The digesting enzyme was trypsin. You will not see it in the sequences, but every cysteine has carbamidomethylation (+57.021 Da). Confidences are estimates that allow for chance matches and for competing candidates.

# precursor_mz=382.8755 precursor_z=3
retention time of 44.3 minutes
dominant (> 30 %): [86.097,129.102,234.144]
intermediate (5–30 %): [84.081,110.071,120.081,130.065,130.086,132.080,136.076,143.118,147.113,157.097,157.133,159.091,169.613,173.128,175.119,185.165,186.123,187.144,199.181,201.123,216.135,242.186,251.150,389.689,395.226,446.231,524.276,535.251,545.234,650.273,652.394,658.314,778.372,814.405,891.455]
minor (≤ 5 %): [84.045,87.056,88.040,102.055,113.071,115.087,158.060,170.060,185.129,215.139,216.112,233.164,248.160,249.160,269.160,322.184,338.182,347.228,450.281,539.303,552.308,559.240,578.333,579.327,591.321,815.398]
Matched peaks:
mz,ion
86.097,immonium L/I
129.102,a2+
234.144,y2+
84.081,immonium K-NH3
147.113,y1+
524.276,y9++
778.372,y6+
157.097,b2+
650.273,y5+
130.086,y1-NH3+
159.091,immonium W
446.231,y7++
891.455,y7+
535.251,y4+
242.186,internal IK
389.689,y6++
545.234,internal KDWD
216.135,y2-H2O+
88.040,immonium D
Candidate: VGVIKDWDSK - secure
PTMs: none
Calculated mass: 1145.6081 Da
Mass error: -3.0 ppm
Share of listed intensity explained: 60%
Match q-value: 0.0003
Observed mass: 1145.605 Da
Residues the ladder does not order: W7-D8